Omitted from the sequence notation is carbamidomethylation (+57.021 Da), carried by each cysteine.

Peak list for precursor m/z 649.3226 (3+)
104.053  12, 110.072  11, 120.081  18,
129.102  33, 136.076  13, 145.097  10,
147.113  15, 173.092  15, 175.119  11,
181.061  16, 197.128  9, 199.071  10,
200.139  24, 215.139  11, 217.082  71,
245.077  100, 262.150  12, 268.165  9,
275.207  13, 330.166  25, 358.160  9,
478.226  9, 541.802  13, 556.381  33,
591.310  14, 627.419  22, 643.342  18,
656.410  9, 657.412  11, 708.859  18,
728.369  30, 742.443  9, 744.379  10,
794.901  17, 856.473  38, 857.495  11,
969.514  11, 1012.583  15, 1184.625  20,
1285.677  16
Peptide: DEITAMTGDGVNDAPALKK (0.99)
Mods: none
Molecular formula: C81H136N22O31S
Backbone bonds with an ion: 12 of 18
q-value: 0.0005
Residues whose order the peaks leave open: D1-E2, G8-D9, G10-N12, P15-L17
Explained peaks: 104.053 -> Imm-M; 129.102 -> y1-H2O; 145.097 -> int TA-CO; 147.113 -> y1; 173.092 -> int TA; 197.128 -> int IT-H2O; 215.139 -> int IT; 217.082 -> a2; 245.077 -> b2; 275.207 -> y2; 330.166 -> a3; 358.160 -> b3; 556.381 -> y5; 627.419 -> y6; 643.342 -> y13++; 708.859 -> y14++; 742.443 -> y7; 744.379 -> y15++; 794.901 -> y16++; 1012.583 -> y10; 1184.625 -> y12; 1285.677 -> y13

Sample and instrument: Organism(s): Mus musculus. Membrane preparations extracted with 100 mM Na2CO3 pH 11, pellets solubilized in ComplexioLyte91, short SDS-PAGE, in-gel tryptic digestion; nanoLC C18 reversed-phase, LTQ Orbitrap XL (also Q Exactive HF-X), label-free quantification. The sample: genotype: wild type; material: heart; extract: integral membrane fraction (carbonate-extracted); time: adult. The peptides come from proteins digested with trypsin.